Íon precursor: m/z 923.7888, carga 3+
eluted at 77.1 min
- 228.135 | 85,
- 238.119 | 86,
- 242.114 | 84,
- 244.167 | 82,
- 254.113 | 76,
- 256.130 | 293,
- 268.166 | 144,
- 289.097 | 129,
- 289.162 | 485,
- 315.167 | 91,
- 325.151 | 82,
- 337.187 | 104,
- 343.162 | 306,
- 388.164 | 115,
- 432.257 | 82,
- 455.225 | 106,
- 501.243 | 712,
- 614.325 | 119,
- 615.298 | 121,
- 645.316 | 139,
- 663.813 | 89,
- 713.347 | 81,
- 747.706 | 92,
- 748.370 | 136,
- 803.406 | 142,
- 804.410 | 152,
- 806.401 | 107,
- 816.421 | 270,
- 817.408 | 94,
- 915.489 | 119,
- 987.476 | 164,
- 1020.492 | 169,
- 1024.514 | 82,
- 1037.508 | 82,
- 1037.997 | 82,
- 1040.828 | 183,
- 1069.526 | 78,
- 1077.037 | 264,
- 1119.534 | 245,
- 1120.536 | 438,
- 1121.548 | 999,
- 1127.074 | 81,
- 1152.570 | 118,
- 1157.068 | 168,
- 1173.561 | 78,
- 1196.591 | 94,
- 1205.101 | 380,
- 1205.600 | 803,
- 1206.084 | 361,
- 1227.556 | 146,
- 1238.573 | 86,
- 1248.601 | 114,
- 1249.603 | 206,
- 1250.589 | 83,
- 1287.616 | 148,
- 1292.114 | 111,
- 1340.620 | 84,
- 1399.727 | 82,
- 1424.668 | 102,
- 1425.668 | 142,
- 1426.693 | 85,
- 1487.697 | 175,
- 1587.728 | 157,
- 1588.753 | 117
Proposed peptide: VSSSPAPAVSWLYHNEEVTTIPDNR
P(correct): 0.99
Next best: nothing close
Elemental formula: C122H185N33O41
Mass error: +1.4 ppm
Matched intensity: 43%
Protein match: Neural cell adhesion molecule 2 (Ncam2, O35136)
Protein's organism: Mus musculus
Order not shown by the fragments: V1-S2, P5-V9, S10-W11, P22-D23, N24-R25
Fragment annotation: y2 at 289.162 | y4 at 501.243 | y5 at 614.325 | y7 at 816.421 | y8 at 915.489 | y10 at 1173.561 | y11 at 1287.616 | y12 at 1424.668 | y13 at 1587.728 | y16++ at 987.476 | y21++ at 1205.101 | y22++ at 1248.601 | y23++ at 1292.114 | b11 at 1069.526 | y21-NH3++ at 1196.591 | b3-H2O at 256.130 | b4-H2O at 343.162 | internal-PAV at 268.166 | internal-PAPA at 337.187 | y21++ isotope at 1205.600 | y12 isotope at 1425.668

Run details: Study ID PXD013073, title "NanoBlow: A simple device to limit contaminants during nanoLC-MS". Organism: Mus musculus. Recorded for this sample: material: brain tryptic digest; dose: 100 ng peptide injected. Proteolysis: trypsin. MS2 spectra: HCD, acquired on Q Exactive.